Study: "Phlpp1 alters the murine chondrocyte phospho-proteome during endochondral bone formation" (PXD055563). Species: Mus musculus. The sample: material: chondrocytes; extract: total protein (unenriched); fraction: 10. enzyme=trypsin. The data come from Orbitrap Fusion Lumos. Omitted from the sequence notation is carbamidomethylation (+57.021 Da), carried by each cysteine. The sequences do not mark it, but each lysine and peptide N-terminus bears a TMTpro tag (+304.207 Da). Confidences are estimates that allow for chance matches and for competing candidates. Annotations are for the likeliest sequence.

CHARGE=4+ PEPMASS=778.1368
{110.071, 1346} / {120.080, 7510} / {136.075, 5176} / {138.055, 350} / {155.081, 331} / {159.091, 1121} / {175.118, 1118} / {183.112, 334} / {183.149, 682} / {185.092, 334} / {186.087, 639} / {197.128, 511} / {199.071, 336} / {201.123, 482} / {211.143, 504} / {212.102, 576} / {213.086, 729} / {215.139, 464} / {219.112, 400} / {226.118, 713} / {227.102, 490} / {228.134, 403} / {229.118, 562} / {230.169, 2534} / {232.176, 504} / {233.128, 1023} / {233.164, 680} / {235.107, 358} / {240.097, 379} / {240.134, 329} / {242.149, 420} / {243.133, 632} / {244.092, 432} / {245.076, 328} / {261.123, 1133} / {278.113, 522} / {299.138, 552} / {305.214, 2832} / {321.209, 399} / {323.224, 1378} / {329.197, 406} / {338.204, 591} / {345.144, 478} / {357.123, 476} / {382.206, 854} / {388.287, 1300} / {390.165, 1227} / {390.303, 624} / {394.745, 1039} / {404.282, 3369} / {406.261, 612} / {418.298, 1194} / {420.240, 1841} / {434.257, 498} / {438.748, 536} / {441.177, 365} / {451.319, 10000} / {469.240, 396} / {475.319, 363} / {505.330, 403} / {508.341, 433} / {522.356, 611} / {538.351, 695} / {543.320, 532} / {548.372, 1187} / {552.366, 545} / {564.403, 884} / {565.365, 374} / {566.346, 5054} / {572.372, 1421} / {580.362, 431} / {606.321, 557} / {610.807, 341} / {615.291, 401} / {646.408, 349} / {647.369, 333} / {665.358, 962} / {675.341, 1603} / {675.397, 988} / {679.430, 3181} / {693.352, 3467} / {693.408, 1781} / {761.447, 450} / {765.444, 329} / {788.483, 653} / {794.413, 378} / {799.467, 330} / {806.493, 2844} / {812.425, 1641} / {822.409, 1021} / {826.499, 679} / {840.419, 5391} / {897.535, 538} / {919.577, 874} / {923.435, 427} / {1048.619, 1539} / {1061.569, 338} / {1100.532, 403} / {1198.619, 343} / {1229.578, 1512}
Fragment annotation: 451.32 is y1+ | 566.35 is y2+ | 679.43 is y3+ | 826.50 is y4+ | 897.54 is y5+ | 420.24 is b1+ | 606.32 is b2+ | 693.35 is b3+ | 840.42 is b4+ | 1100.53 is b6+ | 1229.58 is b7+ | 675.34 is b3-H2O+ | 822.41 is b4-H2O+ | 665.36 is a3+ | 812.43 is a4+ | 186.09 is int. QG | 201.12 is int. LD-CO | 219.11 is int. AF | 229.12 is int. LD | 233.13 is int. PY-CO | 235.11 is int. SF | 242.15 is int. LQ | 261.12 is int. PY | 278.11 is int. YN | 390.17 is int. PYE | 441.18 is int. YNY | 120.08 is Imm-F | 136.08 is Imm-Y | 159.09 is Imm-W | 305.21 is whole tag
What it could be:
  DWSFPYEYNYGLQGGMAFLDK - very strong, 99%
Modifications: only the fixed ones | Elemental formula: C134[13C]14H207N27[15N]4O40S | Error: -0.2 ppm | Matched intensity: 55% | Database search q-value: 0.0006 | Protein's organism: Mus musculus | Observed mass: 3108.518 Da